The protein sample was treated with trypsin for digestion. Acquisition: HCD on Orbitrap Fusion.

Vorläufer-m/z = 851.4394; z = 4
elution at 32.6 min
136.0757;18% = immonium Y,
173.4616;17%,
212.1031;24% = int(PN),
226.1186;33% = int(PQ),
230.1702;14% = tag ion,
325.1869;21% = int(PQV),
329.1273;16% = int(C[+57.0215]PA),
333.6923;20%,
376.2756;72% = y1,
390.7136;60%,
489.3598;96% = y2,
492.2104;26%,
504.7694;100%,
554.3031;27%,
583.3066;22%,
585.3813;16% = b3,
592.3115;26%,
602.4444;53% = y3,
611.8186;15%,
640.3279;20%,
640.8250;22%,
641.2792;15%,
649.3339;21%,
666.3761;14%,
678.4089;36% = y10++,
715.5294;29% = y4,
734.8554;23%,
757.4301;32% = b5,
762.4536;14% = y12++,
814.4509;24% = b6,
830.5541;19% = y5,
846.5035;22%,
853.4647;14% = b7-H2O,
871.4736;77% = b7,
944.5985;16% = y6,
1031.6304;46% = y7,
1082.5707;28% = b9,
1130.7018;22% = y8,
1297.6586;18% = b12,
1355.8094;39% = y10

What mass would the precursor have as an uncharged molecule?
Neutral mass: 3401.728 Da; formula: (m/z − 1.00728) × 4.

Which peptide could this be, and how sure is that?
{"[+229.1629]-LLEGDGGPNTGGMGAYC[+57.0215]PAPQVSNDLLLK[+229.1629]": "99%"}